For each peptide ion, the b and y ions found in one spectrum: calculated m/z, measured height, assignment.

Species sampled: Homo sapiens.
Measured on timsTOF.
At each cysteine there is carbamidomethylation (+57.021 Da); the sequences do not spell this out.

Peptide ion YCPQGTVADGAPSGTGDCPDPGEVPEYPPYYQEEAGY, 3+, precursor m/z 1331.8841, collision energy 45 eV
310.140   82 = y3
439.182   71 = y4
549.213   36 = b4
568.225   58 = y5
696.284   67 = y6
806.350   10 = b7
859.347   51 = y7
877.387   81 = b8
992.414   75 = b9
1049.436   78 = b10
1120.473   100 = b11
1216.516   47 = y10
1217.526   61 = b12
1462.627   52 = b15
1508.622   10 = y12
1605.674   58 = y13

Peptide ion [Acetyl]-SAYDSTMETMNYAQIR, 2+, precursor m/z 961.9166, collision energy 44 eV
288.203   58 = y2
416.262   52 = y3
487.299   40 = y4
650.362   60 = y5
764.405   49 = y6
895.445   23 = y7
996.493   83 = y8
1125.536   24 = y9
1256.576   100 = y10

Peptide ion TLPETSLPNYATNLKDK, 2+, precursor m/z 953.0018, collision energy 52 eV
441.234   12 = b4
503.319   64 = y4
617.362   64 = y5
718.409   55 = y6
789.446   55 = y7
952.510   28 = y8
953.494   44 = b9
1163.605   100 = y10
1363.722   73 = y12

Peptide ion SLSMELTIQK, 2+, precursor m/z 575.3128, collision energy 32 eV
275.171   59 = y2
288.155   94 = b3
388.255   84 = y3
489.303   100 = y4
548.238   68 = b5
602.387   70 = y5
731.430   70 = y6
762.370   67 = b7
862.470   88 = y7
949.502   63 = y8

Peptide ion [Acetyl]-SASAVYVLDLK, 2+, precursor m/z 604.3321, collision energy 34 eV
201.087   45 = b2
260.197   59 = y2
288.119   52 = b3
359.156   35 = b4
375.224   31 = y3
458.225   34 = b5
488.308   47 = y4
587.376   52 = y5
621.288   38 = b6
720.356   31 = b7
750.440   65 = y6
849.508   100 = y7
920.545   41 = y8
1007.577   44 = y9

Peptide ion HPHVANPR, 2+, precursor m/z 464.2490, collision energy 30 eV
235.119   81 = b2
272.172   90 = y2
372.178   17 = b3
457.252   79 = y4
556.320   100 = y5
693.379   56 = y6
790.432   88 = y7

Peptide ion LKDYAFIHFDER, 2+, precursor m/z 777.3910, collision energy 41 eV
242.186   9 = b2
304.162   44 = y2
357.213   27 = b3
419.188   9 = y3
520.277   18 = b4
566.257   16 = y4
591.314   34 = b5
703.316   100 = y5
738.382   25 = b6
816.400   44 = y6
851.466   14 = b7
963.468   41 = y7
988.525   17 = b8
1034.505   23 = y8
1197.569   21 = y9
1250.620   28 = b10
1312.596   14 = y10
1379.663   21 = b11

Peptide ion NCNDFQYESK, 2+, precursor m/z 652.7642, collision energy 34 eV
234.145   41 = y2
275.081   49 = b2
363.187   92 = y3
389.124   24 = b3
504.151   22 = b4
526.251   79 = y4
651.219   12 = b5
654.309   51 = y5
779.278   35 = b6
801.378   100 = y6
916.405   93 = y7
942.341   10 = b7
1030.448   64 = y8
1071.384   12 = b8
1190.478   6 = y9

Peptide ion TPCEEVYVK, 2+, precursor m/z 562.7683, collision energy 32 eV
508.313   89 = y4
617.224   100 = b5
637.356   47 = y5
716.292   99 = b6
766.398   69 = y6
926.429   68 = y7
1023.482   53 = y8

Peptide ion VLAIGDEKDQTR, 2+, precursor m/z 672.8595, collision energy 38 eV
213.160   30 = b2
284.197   47 = b3
404.225   17 = y3
454.302   14 = b5
519.252   12 = y4
647.347   29 = y5
776.390   50 = y6
891.417   18 = y7
948.438   92 = y8
1061.522   43 = y9
1132.559   100 = y10